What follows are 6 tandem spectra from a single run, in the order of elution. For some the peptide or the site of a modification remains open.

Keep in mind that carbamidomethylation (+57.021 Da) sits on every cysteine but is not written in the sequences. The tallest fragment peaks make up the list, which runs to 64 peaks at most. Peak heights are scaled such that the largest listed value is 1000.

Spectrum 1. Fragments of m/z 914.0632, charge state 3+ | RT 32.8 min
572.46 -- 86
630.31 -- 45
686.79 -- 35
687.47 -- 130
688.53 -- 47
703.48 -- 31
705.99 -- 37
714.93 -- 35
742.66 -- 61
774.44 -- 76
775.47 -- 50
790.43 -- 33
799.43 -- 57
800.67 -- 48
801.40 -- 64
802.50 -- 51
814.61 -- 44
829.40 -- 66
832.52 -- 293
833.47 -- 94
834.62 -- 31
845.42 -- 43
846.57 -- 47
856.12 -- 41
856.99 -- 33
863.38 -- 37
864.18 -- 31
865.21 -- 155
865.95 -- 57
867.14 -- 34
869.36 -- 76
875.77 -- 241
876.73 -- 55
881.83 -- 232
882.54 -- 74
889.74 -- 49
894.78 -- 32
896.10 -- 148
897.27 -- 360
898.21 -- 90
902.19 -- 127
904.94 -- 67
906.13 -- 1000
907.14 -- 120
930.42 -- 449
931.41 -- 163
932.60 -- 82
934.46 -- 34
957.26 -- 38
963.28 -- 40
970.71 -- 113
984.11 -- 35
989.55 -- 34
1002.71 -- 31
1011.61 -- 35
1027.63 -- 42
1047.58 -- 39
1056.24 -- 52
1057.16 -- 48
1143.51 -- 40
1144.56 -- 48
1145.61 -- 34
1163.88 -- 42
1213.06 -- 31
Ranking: {"ARTSS[Phospho]FAEPGGGGGGGGGGPGGSASGPGGTGGGK": "40%", "ARTS[Phospho]SFAEPGGGGGGGGGGPGGSASGPGGTGGGK": "35%", "ART[Phospho]SSFAEPGGGGGGGGGGPGGSASGPGGTGGGK": "15%"}
Positional isomers that this scan does not fully resolve.
From protein: Glycogen synthase kinase-3 alpha (Gsk3a, Q2NL51)
Neutral mass: 2739.168 Da
Assignments (best match): 572.46 (y15^2) | 630.31 (y8) | 687.47 (y9) | 688.53 (y9 13C) | 703.48 (b7-H3PO4) | 714.93 (y20^2) | 774.44 (y10) | 801.40 (b7) | 832.52 (b8-H3PO4) | 833.47 (b8-H3PO4 13C) | 845.42 (y11) | 856.12 (b22-H3PO4^2) | 881.83 (precursor-H3PO4^3) | 896.10 (b22-H2O^2) | 904.94 (b22^2) | 906.13 (y26^2) | 930.42 (b8) | 931.41 (b8 13C) | 970.71 (y27^2) | 989.55 (y13) | 1143.51 (y15)

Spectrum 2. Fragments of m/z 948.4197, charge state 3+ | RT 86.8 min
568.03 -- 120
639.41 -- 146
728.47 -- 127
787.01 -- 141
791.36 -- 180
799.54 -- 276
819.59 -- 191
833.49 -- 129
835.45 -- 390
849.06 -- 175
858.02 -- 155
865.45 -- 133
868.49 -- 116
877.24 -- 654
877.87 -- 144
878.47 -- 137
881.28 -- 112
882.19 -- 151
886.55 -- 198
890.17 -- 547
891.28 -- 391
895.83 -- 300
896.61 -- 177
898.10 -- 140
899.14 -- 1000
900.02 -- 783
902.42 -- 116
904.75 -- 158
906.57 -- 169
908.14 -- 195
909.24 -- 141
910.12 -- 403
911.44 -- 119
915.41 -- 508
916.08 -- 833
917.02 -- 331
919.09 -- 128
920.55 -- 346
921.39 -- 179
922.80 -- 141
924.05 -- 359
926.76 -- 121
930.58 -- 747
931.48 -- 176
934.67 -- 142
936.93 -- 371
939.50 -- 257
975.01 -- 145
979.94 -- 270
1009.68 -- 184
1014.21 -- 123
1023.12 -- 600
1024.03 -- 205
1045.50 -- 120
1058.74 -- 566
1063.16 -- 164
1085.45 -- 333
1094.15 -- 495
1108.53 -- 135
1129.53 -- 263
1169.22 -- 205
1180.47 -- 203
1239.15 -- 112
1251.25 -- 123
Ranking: {"[Acetyl]-AASAAATAAASAATAASAASGS[Phospho]PGSGEGSAGGEK": "60%", "[Acetyl]-AASAAATAAASAATAASAAS[Phospho]GSPGSGEGSAGGEK": "20%", "[Acetyl]-AASAAATAAASAATAAS[Phospho]AASGSPGSGEGSAGGEK": "10%"}
Positional isomers that this scan does not fully resolve.
From protein: Transcription intermediary factor 1-beta (Trim28, Q62318)
Neutral mass: 2842.237 Da
Assignments (best match): 639.41 (b8-H2O) | 728.47 (b9) | 787.01 (y18^2) | 791.36 (y9) | 799.54 (b10) | 858.02 (y20^2) | 868.49 (b11-H2O) | 886.55 (b11) | 916.08 (precursor-H3PO4^3) | 930.58 (y23-H3PO4^2) | 934.67 (b24-H3PO4^2) | 939.50 (b12-H2O) | 1009.68 (y25-H3PO4^2) | 1023.12 (y24^2) | 1058.74 (y25^2) | 1094.15 (y26^2) | 1129.53 (b14 or y27^2) | 1251.25 (y30^2)

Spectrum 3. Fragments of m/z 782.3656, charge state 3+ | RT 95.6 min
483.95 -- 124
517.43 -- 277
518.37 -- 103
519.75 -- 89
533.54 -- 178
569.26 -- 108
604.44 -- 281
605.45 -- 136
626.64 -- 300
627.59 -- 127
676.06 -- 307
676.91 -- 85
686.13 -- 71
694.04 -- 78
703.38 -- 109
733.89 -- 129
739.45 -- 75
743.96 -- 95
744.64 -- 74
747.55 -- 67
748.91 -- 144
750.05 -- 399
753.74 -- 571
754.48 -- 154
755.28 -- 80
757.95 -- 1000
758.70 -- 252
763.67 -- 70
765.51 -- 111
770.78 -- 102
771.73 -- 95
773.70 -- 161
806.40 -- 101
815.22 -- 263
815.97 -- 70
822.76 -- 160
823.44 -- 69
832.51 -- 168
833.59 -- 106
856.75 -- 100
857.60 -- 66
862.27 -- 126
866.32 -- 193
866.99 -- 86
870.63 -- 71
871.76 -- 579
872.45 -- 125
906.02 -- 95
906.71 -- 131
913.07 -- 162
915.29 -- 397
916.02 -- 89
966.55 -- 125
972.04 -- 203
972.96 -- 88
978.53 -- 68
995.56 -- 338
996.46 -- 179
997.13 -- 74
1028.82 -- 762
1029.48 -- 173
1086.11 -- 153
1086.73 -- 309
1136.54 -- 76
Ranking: {"RGT[Phospho]GGVDTAAVADVYDISNIDR": "50%", "RGTGGVDT[Phospho]AAVADVYDISNIDR": "50%"}
Positional isomers that this scan does not fully resolve.
From protein: Creatine kinase S-type, mitochondrial (Ckmt2, Q6P8J7)
Neutral mass: 2344.075 Da
Assignments (best match): 483.95 (b10^2) | 517.43 (y4) | 518.37 (y4 13C) | 533.54 (b11^2) | 604.44 (y5) | 605.45 (y5 13C) | 626.64 (b13^2) | 676.06 (b14^2) | 750.05 (precursor-H3PO4^3) | 815.22 (b16^2) | 822.76 (b17-H3PO4^2) | 832.51 (y7) | 833.59 (y7 13C) | 866.32 (b18-H3PO4^2) | 871.76 (b17^2) | 915.29 (b18^2) | 966.55 (b10) | 972.04 (b19^2) | 978.53 (y8-NH3) | 995.56 (y8) | 996.46 (y8 13C) | 1028.82 (b20^2) | 1086.11 (b21^2 or y21-H2O^2) | 1136.54 (b12)

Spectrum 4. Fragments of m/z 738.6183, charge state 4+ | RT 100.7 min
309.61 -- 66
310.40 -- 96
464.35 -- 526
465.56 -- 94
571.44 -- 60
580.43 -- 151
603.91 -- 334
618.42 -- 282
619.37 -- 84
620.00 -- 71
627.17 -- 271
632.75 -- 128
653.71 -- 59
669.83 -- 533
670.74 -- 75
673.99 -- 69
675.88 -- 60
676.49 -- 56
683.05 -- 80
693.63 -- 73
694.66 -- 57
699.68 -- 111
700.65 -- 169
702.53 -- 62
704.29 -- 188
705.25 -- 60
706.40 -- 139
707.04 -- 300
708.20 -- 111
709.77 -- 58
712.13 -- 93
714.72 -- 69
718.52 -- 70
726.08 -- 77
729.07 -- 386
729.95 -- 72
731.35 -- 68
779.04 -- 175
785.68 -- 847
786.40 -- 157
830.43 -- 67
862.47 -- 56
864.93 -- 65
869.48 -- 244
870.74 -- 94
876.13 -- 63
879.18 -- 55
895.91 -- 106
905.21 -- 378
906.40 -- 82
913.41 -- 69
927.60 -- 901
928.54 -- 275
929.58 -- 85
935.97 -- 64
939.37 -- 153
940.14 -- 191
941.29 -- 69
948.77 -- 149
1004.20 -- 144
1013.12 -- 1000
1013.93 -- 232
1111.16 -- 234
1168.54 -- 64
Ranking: {"RRGSGSVDET[Phospho]LFALPAASEPVIPSSAEK": "45%", "RRGSGS[Phospho]VDETLFALPAASEPVIPSSAEK": "25%", "RRGS[Phospho]GSVDETLFALPAASEPVIPSSAEK": "25%"}
Positional isomers that this scan does not fully resolve.
From protein: Reticulon-4 (Rtn4, Q99P72)
Neutral mass: 2950.444 Da
Assignments (best match): 464.35 (y9^2) | 603.91 (b17^3) | 618.42 (y6) | 619.37 (y6 13C) | 620.00 (b11^2) | 693.63 (b12^2) | 700.65 (b7) | 729.07 (b13^2) | 731.35 (y7) | 779.04 (b22^3) | 785.68 (b14^2) | 830.43 (y8) | 869.48 (b16^2 or b25^3) | 905.21 (b17^2) | 927.60 (y9) | 928.54 (y9 13C) | 948.77 (b18^2) | 1004.20 (b19-H2O^2) | 1013.12 (b19^2) | 1111.16 (b21^2)

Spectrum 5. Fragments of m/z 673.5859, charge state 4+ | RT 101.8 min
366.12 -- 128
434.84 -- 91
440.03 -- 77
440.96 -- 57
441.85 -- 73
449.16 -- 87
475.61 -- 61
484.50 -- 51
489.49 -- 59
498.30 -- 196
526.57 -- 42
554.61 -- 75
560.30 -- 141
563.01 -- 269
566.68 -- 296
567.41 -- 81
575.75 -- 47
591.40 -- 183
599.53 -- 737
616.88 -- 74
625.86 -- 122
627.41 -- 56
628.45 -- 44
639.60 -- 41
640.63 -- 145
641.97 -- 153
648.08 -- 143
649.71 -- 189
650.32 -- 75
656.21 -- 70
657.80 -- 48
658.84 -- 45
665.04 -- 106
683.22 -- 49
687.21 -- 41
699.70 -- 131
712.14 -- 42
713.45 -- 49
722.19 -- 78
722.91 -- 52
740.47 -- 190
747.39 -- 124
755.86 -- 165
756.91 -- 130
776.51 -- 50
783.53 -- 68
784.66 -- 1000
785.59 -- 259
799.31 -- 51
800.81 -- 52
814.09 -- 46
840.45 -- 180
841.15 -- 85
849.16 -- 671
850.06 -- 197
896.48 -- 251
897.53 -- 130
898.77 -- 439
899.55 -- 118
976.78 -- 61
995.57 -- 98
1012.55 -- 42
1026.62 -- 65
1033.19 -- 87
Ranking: {"VIHDNFGIVEGLM[Oxidation]TTVHAIT[Phospho]ATQK": "45%", "VIHDNFGIVEGLM[Oxidation]TTVHAITAT[Phospho]QK": "40%", "VIHDNFGIVEGLM[Oxidation]TT[Phospho]VHAITATQK": "5%"}
Positional isomers that this scan does not fully resolve.
Neutral mass: 2690.314 Da
Assignments (best match): 563.01 (b10^2) | 591.40 (b11^2) | 599.53 (y16^3) | 625.86 (y11^2) | 648.08 (b12^2) | 755.86 (y13^2) | 783.53 (b7) | 784.66 (y14^2) | 849.16 (y15^2) | 896.48 (b8) | 897.53 (b8 13C) | 898.77 (y16^2) | 995.57 (b9)

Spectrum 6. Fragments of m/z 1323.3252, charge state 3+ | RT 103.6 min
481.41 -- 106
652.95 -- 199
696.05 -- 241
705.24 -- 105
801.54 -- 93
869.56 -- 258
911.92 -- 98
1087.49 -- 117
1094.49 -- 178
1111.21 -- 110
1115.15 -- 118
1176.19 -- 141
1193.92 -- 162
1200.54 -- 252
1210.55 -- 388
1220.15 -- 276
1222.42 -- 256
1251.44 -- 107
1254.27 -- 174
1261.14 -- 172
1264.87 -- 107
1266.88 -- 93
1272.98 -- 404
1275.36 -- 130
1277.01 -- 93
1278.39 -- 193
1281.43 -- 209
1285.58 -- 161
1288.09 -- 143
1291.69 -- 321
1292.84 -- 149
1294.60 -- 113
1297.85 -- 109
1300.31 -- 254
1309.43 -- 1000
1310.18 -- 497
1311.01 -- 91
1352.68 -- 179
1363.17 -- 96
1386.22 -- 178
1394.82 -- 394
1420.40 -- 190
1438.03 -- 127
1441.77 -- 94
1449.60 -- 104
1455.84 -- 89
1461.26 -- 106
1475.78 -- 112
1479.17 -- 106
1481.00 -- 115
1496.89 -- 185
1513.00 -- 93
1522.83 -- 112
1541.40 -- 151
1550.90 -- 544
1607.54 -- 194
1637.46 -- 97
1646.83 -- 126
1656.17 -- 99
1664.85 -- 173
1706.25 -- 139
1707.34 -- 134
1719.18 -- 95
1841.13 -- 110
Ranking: {"[Gln->pyro-Glu]-QFIAAQNLGPASGLPTPTSSPSSSSLPSPLS[Phospho]PTPRPFGR": "25%", "[Gln->pyro-Glu]-QFIAAQNLGPASGLPTPTSSPSSSSLPSPLSPT[Phospho]PRPFGR": "10%", "[Gln->pyro-Glu]-QFIAAQNLGPASGLPTPTSS[Phospho]PSSSSLPSPLSPTPRPFGR": "10%", "[Gln->pyro-Glu]-QFIAAQNLGPASGLPTPTSSPSSSSLPS[Phospho]PLSPTPRPFGR": "5%"}
Positional isomers that this scan does not fully resolve.
Neutral mass: 3966.954 Da
Assignments (best match): 652.95 (y11^2) | 869.56 (b8) | 1094.49 (y9 or b11) | 1111.21 (y21^2) | 1176.19 (y35^3) | 1210.55 (y23^2) | 1300.31 (y25-H2O^2) | 1309.43 (y25^2) | 1438.03 (y28^2 or b30^2) | 1541.40 (y31-H2O^2) | 1646.83 (b17)

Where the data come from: This sample is of Mus musculus origin. The study asks how aging changes the heart proteome and phosphoproteome in mice, and whether the mitochondria-targeted peptide elamipretide (SS-31) reverses these changes. Hearts from young mice, old mice, and old mice treated with elamipretide for 8 weeks were analysed by label-free shotgun proteomics. Sample details: material: heart; extract: phosphopeptide enrichment (Fe-IMAC); method: LTQ Orbitrap Velos, CID ion trap MS/MS. The protein sample was treated with trypsin for digestion. Fragmentation = CID. Low-resolution MS/MS; allow 0.5 m/z on fragment masses.